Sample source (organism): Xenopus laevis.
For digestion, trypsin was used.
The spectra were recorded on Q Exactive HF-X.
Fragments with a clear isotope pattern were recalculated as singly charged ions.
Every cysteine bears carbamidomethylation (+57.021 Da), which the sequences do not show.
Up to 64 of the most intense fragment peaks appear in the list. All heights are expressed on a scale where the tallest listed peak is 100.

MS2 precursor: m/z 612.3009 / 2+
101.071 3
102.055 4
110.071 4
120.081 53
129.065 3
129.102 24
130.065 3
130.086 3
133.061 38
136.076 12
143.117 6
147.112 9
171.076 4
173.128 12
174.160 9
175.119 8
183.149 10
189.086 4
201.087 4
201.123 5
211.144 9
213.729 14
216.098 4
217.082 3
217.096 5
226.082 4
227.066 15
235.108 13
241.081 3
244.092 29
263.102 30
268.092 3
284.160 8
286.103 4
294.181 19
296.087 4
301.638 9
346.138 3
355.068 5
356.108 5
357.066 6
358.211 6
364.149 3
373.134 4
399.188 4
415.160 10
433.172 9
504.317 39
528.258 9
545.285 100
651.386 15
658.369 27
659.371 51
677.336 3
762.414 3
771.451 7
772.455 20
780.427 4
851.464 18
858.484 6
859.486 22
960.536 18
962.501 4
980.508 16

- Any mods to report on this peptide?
  None to report.

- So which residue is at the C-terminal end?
  Residue: lysine (K).

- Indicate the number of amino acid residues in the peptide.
  Residue count: 10.

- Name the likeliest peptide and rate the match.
  DQEAEFPIFK (very strong, 99%)

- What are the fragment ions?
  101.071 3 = immonium Q
102.055 4 = immonium E
110.071 4 = none
120.081 53 = immonium F
129.065 3 = none
129.102 24 = y1-18
130.065 3 = none
130.086 3 = y1-17
133.061 38 = none
136.076 12 = none
143.117 6 = none
147.112 9 = y1
171.076 4 = none
173.128 12 = none
174.160 9 = none
175.119 8 = none
183.149 10 = none
189.086 4 = none
201.087 4 = none
201.123 5 = none
211.144 9 = none
213.729 14 = none
216.098 4 = a2
217.082 3 = none
217.096 5 = none
226.082 4 = b2-18
227.066 15 = b2-17
235.108 13 = none
241.081 3 = none
244.092 29 = b2
263.102 30 = none
268.092 3 = none
284.160 8 = none
286.103 4 = none
294.181 19 = y2
296.087 4 = none
301.638 9 = none
346.138 3 = none
355.068 5 = none
356.108 5 = b3-17
357.066 6 = none
358.211 6 = int. FPI
364.149 3 = none
373.134 4 = b3
399.188 4 = none
415.160 10 = none
433.172 9 = none
504.317 39 = y4
528.258 9 = none
545.285 100 = none
651.386 15 = y5
658.369 27 = none
659.371 51 = none
677.336 3 = none
762.414 3 = y6-18
771.451 7 = none
772.455 20 = none
780.427 4 = y6
851.464 18 = y7
858.484 6 = none
859.486 22 = none
960.536 18 = none
962.501 4 = y8-18
980.508 16 = y8

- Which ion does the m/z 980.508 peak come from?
  m/z 980.508 represents y8, namely the last 8 residues (EAEFPIFK), charge 1+.

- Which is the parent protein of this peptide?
  Fibrinogen C-terminal domain-containing protein (XELAEV_18009209mg, A0A974DS85), residues 245 to 254; number of other genes with the same peptide: 1.